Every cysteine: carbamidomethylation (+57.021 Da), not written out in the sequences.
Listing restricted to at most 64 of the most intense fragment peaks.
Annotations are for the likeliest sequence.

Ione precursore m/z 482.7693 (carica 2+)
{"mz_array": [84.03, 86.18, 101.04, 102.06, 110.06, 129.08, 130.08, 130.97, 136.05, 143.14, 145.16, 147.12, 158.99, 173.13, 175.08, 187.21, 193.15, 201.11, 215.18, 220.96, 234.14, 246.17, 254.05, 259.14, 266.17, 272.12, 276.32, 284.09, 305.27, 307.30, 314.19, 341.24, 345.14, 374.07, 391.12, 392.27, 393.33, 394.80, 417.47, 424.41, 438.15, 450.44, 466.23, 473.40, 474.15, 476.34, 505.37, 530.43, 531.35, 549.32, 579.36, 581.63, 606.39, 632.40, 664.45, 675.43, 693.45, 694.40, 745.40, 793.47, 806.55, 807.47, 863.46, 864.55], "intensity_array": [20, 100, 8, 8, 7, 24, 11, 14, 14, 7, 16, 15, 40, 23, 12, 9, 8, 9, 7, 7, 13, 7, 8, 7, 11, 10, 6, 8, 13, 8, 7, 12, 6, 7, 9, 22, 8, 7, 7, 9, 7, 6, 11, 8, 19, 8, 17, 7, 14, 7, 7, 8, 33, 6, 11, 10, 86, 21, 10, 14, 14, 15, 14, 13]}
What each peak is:
147.12,y1
234.14,y2
305.27,y3
392.27,y4
505.37,y5
606.39,y6
693.45,y7
806.55,y8
863.46,y9
158.99,b2
272.12,b3
129.08,y1-H2O
675.43,y7-H2O
341.24,b4-H2O
632.40,a7
86.18,imm(L/I)
393.33,y4 M+1
694.40,y7 M+1
Rank 1: TGLSTLSASK (99%)
Mods: none | Calculated mass: 963.5237 Da | Precursor mass error: +0.4 ppm | Intensity explained: 50% | Source protein: MYND-type domain-containing protein (TGME49_291590, A0A125YZI4) | Organism: Toxoplasma gondii | Observed mass: 963.524 Da | Order taken from the database: none

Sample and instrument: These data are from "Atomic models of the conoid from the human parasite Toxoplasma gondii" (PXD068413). Sampled organism(s): Toxoplasma gondii. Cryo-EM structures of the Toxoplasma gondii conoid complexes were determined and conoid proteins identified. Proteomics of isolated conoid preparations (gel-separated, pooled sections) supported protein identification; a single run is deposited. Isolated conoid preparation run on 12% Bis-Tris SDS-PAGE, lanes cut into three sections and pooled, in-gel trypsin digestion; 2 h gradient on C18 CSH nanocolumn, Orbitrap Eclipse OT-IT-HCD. Peptides were produced with trypsin as the protease. Source instrument: Orbitrap Eclipse. Fragment tolerance: 0.5 m/z.